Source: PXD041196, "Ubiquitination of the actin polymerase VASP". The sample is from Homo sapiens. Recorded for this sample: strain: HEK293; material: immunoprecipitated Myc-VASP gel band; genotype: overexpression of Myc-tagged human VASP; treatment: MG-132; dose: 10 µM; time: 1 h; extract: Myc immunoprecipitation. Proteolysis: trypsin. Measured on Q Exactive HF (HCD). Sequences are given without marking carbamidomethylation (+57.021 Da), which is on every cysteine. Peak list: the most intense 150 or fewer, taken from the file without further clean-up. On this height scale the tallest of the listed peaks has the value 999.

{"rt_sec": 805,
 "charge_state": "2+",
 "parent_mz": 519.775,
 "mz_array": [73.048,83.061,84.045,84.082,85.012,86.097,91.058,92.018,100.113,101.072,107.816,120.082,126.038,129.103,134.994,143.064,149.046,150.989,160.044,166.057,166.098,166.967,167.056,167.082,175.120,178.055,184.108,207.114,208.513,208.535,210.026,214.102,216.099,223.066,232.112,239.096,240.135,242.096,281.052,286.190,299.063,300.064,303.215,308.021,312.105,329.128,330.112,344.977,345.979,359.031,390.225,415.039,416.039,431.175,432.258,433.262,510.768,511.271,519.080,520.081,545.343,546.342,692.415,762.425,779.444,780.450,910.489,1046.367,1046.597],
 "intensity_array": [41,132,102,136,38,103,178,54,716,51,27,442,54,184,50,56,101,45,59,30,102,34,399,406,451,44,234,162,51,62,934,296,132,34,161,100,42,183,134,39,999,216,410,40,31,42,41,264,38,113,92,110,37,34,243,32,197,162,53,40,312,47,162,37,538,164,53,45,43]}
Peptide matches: {"QMSFLEKR": "99%"}
Modifications: none
Calculated monoisotopic mass: 1037.5328 Da
Share of listed intensity explained: 38%
Backbone bonds with an ion: 7 of 7
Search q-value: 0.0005
Source protein: Ribosome quality control complex subunit TCF25 (TCF25, Q9BQ70)
Location: 350-357
Taxon: Homo sapiens
Residues the ladder does not order: none
Peak annotations:
84.045 immonium E-H2O
84.082 immonium K-NH3
86.097 immonium L/I
101.072 a1
120.082 immonium F
175.120 y1
232.112 a2
242.096 b2-H2O
286.190 y2-NH3
303.215 y2
329.128 b3-H2O
330.112 b3-NH3
390.225 y6++
432.258 y3
433.262 y3 iso1
510.768 precursor-H2O++
511.271 precursor-H2O++ iso1
545.343 y4
546.342 y4 iso1
692.415 y5
762.425 y6-NH3
779.444 y6
780.450 y6 iso1
910.489 y7